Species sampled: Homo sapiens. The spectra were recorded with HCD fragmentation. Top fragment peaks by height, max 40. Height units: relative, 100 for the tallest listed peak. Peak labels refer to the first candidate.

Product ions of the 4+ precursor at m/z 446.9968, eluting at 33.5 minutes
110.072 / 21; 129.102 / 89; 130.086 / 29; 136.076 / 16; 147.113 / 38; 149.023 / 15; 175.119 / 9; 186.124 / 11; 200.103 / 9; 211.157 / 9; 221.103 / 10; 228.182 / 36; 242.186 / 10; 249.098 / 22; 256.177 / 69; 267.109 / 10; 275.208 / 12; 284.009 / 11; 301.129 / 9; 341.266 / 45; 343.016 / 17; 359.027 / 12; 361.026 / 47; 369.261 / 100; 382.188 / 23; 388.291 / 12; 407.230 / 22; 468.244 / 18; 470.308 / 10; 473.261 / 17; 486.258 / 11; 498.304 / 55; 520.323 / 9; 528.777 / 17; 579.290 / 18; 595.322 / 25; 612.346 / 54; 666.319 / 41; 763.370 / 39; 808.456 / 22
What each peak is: 147.113 y1+ | 275.208 y2+ | 388.291 y3+ | 808.456 y6+ | 473.261 y7++ | 256.177 b2+ | 369.261 b3+ | 498.304 b4+ | 612.346 b5+ | 129.102 y1-H2O+ | 130.086 y1-NH3+ | 528.777 y8-H2O++ | 595.322 b5-NH3+ | 228.182 a2+ | 341.266 a3+ | 470.308 a4+ | 242.186 int(LK) | 249.098 int(EH-H2O) | 267.109 int(EH) | 301.129 int(HY) | 110.072 imm. H | 136.076 imm. Y
Peptide candidates:
* RVLENVEHYQELKK (99%)
Modifications: none | Chemical formula: C79H129N23O24 | Theoretical neutral mass: 1783.9581 Da | Bond coverage: 9 of 13 | Source protein: Alpha-1,3/1,6-mannosyltransferase ALG2 (ALG2, Q9H553) | Taxon: Homo sapiens | Residues the ladder does not order: R1-V2, V6-E7, Y9-E11